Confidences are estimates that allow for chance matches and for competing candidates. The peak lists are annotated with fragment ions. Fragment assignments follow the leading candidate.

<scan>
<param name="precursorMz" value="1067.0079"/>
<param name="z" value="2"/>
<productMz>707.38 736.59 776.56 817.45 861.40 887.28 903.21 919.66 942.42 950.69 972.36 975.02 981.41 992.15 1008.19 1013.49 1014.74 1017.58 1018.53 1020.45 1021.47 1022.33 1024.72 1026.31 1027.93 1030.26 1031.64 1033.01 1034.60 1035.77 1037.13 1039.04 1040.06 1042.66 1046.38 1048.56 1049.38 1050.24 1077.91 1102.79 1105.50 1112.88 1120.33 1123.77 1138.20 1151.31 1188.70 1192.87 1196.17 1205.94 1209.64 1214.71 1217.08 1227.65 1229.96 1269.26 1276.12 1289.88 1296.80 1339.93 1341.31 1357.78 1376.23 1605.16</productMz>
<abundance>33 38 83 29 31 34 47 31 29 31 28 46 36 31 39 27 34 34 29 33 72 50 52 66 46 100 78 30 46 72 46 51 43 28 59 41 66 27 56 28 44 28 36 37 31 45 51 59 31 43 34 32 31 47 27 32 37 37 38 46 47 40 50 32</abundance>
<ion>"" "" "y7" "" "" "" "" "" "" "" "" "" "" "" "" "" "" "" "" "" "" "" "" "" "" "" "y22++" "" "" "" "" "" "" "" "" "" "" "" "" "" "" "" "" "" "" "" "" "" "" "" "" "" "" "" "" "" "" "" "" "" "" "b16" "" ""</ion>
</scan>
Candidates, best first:
1. ANASAGGGGDGLQTSIGLGQDMR (prob. 60%)
Neutral mass: 2132.001 Da

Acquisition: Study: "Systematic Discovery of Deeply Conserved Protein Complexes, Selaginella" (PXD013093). The sample analysed here came from Selaginella moellendorffii. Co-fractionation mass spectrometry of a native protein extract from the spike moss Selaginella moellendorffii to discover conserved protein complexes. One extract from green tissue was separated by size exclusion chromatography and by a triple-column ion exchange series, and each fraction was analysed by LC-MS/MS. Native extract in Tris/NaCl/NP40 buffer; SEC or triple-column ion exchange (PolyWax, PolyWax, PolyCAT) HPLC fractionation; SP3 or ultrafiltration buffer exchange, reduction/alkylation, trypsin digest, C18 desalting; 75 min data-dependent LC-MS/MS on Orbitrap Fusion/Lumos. Conditions of this sample: run type: fraction series; material: green tissue; extract: native protein extract, size exclusion chromatography; fraction: SEC fraction 04. Protease for the digest: trypsin. Source instrument: Orbitrap Fusion Lumos. MS2 resolution: low (0.5 m/z tolerance).